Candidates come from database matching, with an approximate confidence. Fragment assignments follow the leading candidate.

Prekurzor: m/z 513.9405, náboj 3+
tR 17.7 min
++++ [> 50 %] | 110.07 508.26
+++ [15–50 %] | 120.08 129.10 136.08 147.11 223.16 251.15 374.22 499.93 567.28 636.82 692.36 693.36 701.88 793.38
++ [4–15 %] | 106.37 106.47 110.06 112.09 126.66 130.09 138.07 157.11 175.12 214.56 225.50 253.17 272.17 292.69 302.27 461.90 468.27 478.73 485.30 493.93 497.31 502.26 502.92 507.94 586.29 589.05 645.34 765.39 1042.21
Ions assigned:
y1: 175.12
y2: 272.17
y4: 485.30
y5^2: 292.69
y6^2: 374.22
y9^2: 567.28
y10^2: 645.34
y11^2: 701.88
b2: 251.15
b6: 793.38
b7^2: 478.73
y1-H2O: 157.11
y4-NH3: 468.27
y10-NH3^2: 636.82
y11-NH3^2: 693.36
a2: 223.16
a6: 765.39
parent-H2O^3: 507.94
parent-NH3^3: 508.26
imm. H: 110.07
imm. R-NH3: 112.09
imm. Y: 136.08
Ranked matches:
* HLRPC(cam)EYVGRPR (99%)
Mods: carbamidomethylation on C5
Formula: C66H106N24O17S
Precursor mass error: +7.0 ppm
Explained intensity: 67%
Bond coverage: 8 of 11
Measured neutral mass: 1538.800 Da

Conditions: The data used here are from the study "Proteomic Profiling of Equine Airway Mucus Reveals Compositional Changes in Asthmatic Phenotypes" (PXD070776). The sample material stems from Equus caballus. The sample: material: airway mucus from bronchoalveolar lavage fluid; extract: Alcian Blue precipitated mucus pellet, FASP tryptic digest. Protease: trypsin. Instrument and fragmentation method: Q Exactive HF, HCD.